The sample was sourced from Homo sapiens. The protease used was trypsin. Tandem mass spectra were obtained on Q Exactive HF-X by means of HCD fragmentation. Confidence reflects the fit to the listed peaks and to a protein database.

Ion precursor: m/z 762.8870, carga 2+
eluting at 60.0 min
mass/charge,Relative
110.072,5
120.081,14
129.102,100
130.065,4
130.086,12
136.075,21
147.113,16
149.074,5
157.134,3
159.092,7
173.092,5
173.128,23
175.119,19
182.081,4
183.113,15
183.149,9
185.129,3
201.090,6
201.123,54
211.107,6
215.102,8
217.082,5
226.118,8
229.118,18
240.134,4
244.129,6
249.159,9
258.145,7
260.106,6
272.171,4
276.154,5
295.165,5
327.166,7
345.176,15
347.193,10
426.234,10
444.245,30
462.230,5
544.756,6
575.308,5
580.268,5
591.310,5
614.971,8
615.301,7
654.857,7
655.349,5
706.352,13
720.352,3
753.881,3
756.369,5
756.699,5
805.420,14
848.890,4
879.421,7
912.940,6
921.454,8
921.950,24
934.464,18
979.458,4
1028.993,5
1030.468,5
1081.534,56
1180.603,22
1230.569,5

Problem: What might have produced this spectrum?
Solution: {"TDKVFEVMLATDR": "very high"}

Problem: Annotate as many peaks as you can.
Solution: 1081.534 y9; 444.245 b4; 1180.603 y10; 175.119 y1; 934.464 y8; 345.176 b3; 120.081 immonium F; 805.420 y7; 706.352 y6; 426.234 b4-H2O; 327.166 b3-H2O; 654.857 y11^2+; 462.230 y4; 575.308 y5; 217.082 b2; 591.310 b5; 720.352 b6; 753.881 parent-H2O^2+